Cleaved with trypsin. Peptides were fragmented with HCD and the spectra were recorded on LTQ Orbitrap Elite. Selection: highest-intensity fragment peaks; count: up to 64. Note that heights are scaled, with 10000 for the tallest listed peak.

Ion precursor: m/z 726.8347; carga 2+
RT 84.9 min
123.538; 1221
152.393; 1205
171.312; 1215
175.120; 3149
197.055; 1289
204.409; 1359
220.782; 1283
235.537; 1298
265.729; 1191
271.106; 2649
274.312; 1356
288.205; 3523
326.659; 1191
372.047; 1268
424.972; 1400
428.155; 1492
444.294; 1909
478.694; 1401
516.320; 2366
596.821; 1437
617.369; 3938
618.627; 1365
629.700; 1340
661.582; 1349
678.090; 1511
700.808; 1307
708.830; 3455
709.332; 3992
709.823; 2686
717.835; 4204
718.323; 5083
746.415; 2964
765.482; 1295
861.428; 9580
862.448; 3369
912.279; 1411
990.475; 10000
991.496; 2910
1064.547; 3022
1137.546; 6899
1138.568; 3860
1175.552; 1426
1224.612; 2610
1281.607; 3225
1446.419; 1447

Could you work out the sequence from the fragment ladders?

For precursor m/z 726.8347 and charge 2+: neutral mass 1451.655 Da.

Stepping through the y ions from the C-terminus, beginning from water plus a proton (19.018):
y1 175.120: +156.102 = R
y2 288.205: +113.085 = L/I
y? 516.320: +228.115 = a gap that fits D + L/I, or E + V (order open)
y? 617.369: +101.049 = T
y? 746.415: +129.046 = E
y? 861.428: +115.013 = D
y? 990.475: +129.047 = E
y? 1137.546: +147.071 = F
y? 1281.607: +144.061 = a gap that fits G + S (order open)
From the end of the y ladder to the whole peptide (MH+): 171.06 = a gap that fits G + N (order open)

Sequence with mass gaps: [gap 171.06][gap 144.061]FEDET[gap 228.115]LR. Any L could be I.

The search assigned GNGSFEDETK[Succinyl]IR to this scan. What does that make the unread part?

GN weighs 171.064, for the gap of 171.06.
GS weighs 144.053, for the gap of 144.061.
K[Succinyl] weighs 228.111, for the gap of 228.115.
The peptide's calculated mass is 1451.653 Da.

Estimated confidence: secure
What each peak is: 990.48 -> y7, 861.43 -> y6, 1137.55 -> y8, 718.32 -> p-NH3²⁺, 717.84 -> p-H2O²⁺, 617.37 -> y4, 288.21 -> y2, 1281.61 -> y10, 175.12 -> y1, 746.42 -> y5, 516.32 -> y3